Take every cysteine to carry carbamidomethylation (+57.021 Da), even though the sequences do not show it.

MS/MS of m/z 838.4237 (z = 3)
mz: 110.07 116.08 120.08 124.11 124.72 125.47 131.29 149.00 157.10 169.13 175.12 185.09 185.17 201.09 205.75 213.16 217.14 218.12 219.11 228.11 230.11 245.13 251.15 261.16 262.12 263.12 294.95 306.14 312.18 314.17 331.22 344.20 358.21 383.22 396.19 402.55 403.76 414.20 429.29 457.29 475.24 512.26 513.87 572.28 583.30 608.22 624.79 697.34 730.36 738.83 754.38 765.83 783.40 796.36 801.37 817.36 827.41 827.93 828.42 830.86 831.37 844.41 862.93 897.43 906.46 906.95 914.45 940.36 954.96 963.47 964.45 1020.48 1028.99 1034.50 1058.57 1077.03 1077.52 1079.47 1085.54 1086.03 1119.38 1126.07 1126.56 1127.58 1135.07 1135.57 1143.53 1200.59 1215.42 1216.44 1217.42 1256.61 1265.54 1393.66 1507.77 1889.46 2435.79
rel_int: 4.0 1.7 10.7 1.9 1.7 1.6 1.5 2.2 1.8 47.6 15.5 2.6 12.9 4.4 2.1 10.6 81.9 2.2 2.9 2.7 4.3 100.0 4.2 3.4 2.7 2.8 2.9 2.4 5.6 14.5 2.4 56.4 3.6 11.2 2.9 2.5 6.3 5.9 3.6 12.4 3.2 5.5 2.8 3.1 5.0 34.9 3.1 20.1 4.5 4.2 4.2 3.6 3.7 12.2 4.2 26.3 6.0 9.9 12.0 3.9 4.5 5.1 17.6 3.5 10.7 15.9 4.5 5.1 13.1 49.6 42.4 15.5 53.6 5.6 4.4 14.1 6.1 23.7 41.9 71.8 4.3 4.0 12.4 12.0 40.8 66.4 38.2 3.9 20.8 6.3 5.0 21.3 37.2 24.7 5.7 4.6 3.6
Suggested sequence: IMVLMNSAFLHLGQNNFAEAHR, probability 99%
Chemical formula: C111H173N33O30S2; Calculated monoisotopic mass: 2512.2468 Da; Error: +1.0 ppm; Explained intensity: 67%; From protein: Trafficking protein particle complex subunit 12 (TRAPPC12, Q8WVT3); Location: 620-641; Organism: Homo sapiens; Neutral mass: 2512.249 Da; Order not fixed by the main ion series: F9-L10, G13-N15
Peak annotations: 110.07 H immonium, 120.08 F immonium, 175.12 y1, 185.17 int VL-CO, 201.09 int AE, 213.16 int VL, 217.14 a2, 219.11 int AF, 245.13 b2, 251.15 int LH, 261.16 int FL, 262.12 int NF, 306.14 int SAF, 312.18 y2, 344.20 b3, 383.22 y3, 414.20 y7-NH3^2, 429.29 a4, 457.29 b4, 475.24 int MVLM, 512.26 y4, 572.28 y10^2, 583.30 y5, 697.34 y12^2, 730.36 y6, 827.41 y14^2, 844.41 y7, 862.93 y15^2, 897.43 y16-H2O^2, 906.46 y16^2, 954.96 y17-NH3^2, 963.47 y17^2, 1020.48 y18-NH3^2, 1028.99 y18^2, 1077.03 y19-NH3^2, 1085.54 y19^2, 1086.03 y19^2+i, 1126.07 y20-H2O^2, 1126.56 y20-NH3^2, 1135.07 y20^2, 1135.57 y20^2+i, 1143.53 y10, 1200.59 y21^2, 1256.61 y11, 1393.66 y12

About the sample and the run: The sample was sourced from Homo sapiens. Protease: trypsin. For these spectra the fragmentation method was HCD.